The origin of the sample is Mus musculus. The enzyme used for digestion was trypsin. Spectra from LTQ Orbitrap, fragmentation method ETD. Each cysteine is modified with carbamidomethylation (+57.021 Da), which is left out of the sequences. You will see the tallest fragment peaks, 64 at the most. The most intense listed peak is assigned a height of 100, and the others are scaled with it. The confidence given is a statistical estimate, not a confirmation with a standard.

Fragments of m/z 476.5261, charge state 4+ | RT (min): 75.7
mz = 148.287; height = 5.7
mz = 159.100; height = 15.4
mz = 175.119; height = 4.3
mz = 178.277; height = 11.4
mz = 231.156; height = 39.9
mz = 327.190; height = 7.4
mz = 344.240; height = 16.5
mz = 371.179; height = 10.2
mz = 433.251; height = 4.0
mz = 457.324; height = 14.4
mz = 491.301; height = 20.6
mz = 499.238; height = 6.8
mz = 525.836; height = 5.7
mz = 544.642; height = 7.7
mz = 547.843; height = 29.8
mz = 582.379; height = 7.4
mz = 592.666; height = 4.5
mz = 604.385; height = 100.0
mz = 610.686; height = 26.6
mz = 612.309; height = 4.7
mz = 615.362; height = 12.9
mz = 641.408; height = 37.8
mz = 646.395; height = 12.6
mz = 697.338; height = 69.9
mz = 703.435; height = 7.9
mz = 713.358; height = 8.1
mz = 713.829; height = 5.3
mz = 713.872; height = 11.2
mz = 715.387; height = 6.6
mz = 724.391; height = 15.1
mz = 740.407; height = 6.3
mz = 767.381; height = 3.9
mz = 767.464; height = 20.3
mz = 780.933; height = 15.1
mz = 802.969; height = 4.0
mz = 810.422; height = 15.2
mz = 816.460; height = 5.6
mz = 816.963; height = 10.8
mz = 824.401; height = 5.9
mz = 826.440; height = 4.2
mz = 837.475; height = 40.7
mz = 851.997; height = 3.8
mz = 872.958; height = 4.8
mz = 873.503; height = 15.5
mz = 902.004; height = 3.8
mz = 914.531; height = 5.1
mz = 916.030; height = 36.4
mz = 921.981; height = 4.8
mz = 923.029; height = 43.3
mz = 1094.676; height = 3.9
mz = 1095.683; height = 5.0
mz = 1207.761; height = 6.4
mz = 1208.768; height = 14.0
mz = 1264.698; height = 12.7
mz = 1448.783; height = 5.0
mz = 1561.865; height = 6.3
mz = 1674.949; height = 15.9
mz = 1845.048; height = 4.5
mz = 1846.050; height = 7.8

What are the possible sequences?
#1 GRLLSPRPSLLTPAGDPR [0.99]

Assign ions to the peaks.
c11 2+ 604.39
z7 697.34
z16 2+ 837.48
c2 231.16
c6 641.41
c10 2+ 547.84
z17 3+ 610.69
c9 2+ 491.30
c15 2+ 767.46
c3 344.24
z16+H 1674.95
c17 2+ 873.50
z1 159.10
z8 810.42
z15 2+ 780.93
z14 2+ 724.39
c4 457.32
z12+H 1264.70
z3 371.18
y7 713.36
c13 2+ 703.44
z5 499.24
c11 1207.76
z15+H 1561.87
c10 isotope 1095.68
z14+H 1448.78
y6 612.31
y1 175.12
y8 826.44
c10 1094.68

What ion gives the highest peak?
The ion at m/z 604.385 is c11 2+, corresponding to the first 11 residues (GRLLSPRPSLL), charge 2+.